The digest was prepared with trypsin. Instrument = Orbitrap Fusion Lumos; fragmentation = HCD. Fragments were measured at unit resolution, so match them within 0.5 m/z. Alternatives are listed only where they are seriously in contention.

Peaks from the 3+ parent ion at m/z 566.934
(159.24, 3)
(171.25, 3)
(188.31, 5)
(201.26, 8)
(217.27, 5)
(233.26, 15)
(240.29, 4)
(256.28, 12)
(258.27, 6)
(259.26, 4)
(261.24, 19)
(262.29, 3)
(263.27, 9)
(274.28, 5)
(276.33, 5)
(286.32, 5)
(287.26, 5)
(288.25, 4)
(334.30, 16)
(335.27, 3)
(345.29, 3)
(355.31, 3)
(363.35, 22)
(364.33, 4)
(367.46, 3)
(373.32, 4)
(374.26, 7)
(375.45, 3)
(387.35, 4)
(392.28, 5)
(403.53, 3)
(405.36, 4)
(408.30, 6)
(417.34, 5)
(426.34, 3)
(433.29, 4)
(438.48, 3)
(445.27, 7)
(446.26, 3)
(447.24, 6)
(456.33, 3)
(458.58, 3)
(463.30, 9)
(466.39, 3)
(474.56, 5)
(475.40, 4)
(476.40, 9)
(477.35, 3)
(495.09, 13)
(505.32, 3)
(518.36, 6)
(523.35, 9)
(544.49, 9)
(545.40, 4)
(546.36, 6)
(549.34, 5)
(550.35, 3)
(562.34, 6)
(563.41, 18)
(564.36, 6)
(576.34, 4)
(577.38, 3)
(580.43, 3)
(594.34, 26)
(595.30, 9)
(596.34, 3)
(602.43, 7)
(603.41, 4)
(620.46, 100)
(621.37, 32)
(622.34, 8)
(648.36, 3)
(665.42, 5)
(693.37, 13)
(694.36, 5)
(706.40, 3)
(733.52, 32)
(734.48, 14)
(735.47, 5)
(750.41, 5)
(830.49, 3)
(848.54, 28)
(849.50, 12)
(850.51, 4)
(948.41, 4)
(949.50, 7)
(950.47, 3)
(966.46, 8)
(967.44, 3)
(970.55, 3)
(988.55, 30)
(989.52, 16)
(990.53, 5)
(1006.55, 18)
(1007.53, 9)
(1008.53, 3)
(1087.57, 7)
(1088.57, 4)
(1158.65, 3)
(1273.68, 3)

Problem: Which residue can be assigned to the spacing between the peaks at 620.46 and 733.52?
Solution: A difference of 113.06 is observed; it matches leucine or isoleucine (L/I), residue mass 113.08.

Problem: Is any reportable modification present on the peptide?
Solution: The answer is no.

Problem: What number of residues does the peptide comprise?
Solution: The peptide is 16 residues long.

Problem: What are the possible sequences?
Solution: MEFDAVGTDLGSISEK, probability 0.99

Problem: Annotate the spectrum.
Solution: 233.26 [a2], 258.27 [y2-H2O], 261.24 [b2], 276.33 [y2], 345.29 [y3-H2O], 363.35 [y3], 364.33 [y3 isotope], 408.30 [b3], 426.34 [b8++], 476.40 [y4], 477.35 [y4 isotope], 495.09 [y10-H2O++], 505.32 [b4-H2O], 523.35 [b4], 544.49 [y11-H2O++], 546.36 [y5-NH3], 563.41 [y5], 564.36 [y5 isotope], 576.34 [b5-H2O], 594.34 [b5], 595.30 [b5 isotope], 602.43 [y6-H2O], 620.46 [y6], 621.37 [y6 isotope], 693.37 [b6], 694.36 [b6 isotope], 733.52 [y7], 734.48 [y7 isotope], 750.41 [b7], 848.54 [y8], 849.50 [y8 isotope], 949.50 [y9], 950.47 [y9 isotope], 966.46 [b9], 967.44 [b9 isotope], 1006.55 [y10], 1007.53 [y10 isotope]